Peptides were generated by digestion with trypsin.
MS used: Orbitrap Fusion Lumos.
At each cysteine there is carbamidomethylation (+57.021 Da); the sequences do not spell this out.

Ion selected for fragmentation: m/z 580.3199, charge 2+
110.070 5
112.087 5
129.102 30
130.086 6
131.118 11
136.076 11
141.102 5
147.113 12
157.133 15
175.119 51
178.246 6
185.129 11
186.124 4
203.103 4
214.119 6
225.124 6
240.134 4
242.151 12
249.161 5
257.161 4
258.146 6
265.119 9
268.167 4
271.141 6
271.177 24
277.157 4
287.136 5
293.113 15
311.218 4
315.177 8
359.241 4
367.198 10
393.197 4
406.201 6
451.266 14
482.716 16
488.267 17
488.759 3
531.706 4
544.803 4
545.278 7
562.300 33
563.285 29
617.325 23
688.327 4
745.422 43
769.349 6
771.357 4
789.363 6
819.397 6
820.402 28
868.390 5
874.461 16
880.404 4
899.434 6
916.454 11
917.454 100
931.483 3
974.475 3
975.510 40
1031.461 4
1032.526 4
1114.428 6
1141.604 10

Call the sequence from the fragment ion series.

Precursor: m/z 580.3199; charge: 2+; neutral mass: 1158.625 Da.

With water plus a proton (19.018) as the starting point, the y ladder from the C-terminus reads:
y1 175.119: +156.101 = R
y3 359.241: +184.122 = perhaps A + L/I (order unknown)
y5 617.325: +258.084 = a gap consistent with E + E
y6 745.422: +128.097 = K
y7 874.461: +129.039 = E
y8 975.510: +101.049 = T
The last y ion falls 184.12 short of MH+, which corresponds to perhaps A + L/I (order unknown)

Putting the steps together: [gap 184.12]TEK[gap 258.084][gap 184.122]R. This is not a full sequence.

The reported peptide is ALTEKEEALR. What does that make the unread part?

AL weighs 184.121, for the gap of 184.12.
EE weighs 258.085, for the gap of 258.084.
AL weighs 184.121, for the gap of 184.122.
The peptide's calculated mass is 1158.624 Da.

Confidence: confident
Fragment ions:
- 175.12: y(1)
- 359.24: y(3)
- 617.33: y(5)
- 745.42: y(6)
- 874.46: y(7)
- 975.51: y(8)
- 544.80: y(9)++
- 185.13: b(2)
- 271.18: y(2)-NH3
- 268.17: b(3)-H2O
- 157.13: a(2)
- 112.09: imm. R-NH3